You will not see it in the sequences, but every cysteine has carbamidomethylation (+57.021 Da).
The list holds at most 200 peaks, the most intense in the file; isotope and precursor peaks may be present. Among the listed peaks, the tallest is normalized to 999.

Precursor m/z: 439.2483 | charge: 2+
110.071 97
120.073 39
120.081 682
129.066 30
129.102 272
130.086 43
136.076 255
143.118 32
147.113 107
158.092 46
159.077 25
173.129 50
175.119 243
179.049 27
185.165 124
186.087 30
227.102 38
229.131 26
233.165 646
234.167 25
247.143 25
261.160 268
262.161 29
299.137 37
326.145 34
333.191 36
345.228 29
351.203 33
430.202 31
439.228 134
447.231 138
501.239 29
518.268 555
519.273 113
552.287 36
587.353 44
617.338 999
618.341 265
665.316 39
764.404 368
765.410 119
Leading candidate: IFVANSAR - near certain, 99%
PTMs: none
Calculated monoisotopic mass: 876.4818 Da
Mass error: +0.3 ppm
Bond coverage: 6 of 7
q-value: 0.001
Source protein: non-specific serine/threonine protein kinase (LOC101248921, A0A3Q7EQ44)
Organism: Solanum lycopersicum
Order taken from the database: S6-A7
Assigned peaks:
175.119,y1
333.191,y3
447.231,y4
518.268,y5
617.338,y6
764.404,y7
261.160,b2
158.092,y1-NH3
229.131,y2-NH3
430.202,y4-NH3
501.239,y5-NH3
233.165,a2
159.077,internal-SA
186.087,internal-AN
247.143,internal-FV
120.081,imm(F)
234.167,a2 M+1
262.161,b2 M+1
519.273,y5 M+1
618.341,y6 M+1
765.410,y7 M+1

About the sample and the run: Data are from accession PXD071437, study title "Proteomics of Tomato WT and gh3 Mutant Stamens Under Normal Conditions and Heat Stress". Origin (species): Solanum lycopersicum. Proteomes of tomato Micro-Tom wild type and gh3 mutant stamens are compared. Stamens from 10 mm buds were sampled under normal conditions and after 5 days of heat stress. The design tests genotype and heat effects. Conditions of this sample: strain: Micro-Tom; material: stamens from 10 mm floral buds. Proteolysis was carried out with trypsin. Note that the instrument was Q Exactive.